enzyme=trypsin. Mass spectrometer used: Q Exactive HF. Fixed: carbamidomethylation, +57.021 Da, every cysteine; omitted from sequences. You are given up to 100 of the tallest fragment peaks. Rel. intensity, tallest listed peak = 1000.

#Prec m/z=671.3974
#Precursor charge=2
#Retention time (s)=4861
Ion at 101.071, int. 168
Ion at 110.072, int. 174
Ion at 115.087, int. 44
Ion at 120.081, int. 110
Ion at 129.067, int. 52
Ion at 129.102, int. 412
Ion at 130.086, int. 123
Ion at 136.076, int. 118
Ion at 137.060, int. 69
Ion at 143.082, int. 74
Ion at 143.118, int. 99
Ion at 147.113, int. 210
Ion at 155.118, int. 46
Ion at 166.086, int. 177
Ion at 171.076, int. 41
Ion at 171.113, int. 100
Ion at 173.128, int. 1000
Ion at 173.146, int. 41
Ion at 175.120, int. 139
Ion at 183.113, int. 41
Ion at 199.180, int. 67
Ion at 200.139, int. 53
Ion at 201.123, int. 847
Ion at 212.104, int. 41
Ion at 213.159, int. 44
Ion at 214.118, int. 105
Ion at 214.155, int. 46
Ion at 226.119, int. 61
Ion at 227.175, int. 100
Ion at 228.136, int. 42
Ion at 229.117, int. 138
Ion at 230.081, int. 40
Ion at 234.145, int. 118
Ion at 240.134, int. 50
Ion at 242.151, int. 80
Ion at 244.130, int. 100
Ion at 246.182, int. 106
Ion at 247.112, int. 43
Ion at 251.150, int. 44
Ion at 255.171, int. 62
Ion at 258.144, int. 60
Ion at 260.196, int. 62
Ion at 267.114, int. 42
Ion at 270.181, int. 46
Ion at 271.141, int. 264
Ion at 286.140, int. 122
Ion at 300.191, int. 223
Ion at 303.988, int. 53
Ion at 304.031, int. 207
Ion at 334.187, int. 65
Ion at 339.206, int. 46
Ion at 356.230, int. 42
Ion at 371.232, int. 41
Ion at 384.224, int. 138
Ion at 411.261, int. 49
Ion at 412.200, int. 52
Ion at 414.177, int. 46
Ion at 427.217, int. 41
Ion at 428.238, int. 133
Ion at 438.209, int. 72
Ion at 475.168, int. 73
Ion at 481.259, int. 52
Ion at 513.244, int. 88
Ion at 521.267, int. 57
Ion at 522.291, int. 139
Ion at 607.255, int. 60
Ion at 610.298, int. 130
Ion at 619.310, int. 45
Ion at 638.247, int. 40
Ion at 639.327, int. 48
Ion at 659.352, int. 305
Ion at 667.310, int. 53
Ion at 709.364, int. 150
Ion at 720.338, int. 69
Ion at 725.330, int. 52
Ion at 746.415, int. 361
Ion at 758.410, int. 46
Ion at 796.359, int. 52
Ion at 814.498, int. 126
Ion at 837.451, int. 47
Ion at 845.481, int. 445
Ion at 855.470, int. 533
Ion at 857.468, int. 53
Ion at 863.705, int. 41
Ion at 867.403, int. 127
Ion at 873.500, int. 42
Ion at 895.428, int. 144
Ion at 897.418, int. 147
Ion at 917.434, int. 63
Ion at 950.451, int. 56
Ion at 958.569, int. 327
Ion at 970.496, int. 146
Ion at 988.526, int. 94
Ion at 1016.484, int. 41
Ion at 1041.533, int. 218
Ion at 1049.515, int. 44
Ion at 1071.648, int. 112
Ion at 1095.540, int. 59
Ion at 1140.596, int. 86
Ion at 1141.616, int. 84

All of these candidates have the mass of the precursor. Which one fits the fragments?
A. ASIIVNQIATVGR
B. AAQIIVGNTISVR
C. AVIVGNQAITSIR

AAQIIVGNTISVR, candidate B.

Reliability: confident
Peaks accounted for:
Q immonium: 101.071
a2: 115.087
b2: 143.082
y1: 175.120
b3: 271.141
a4: 356.230
b4: 384.224
y7: 746.415
y8: 845.481
y9: 958.569
y10: 1071.648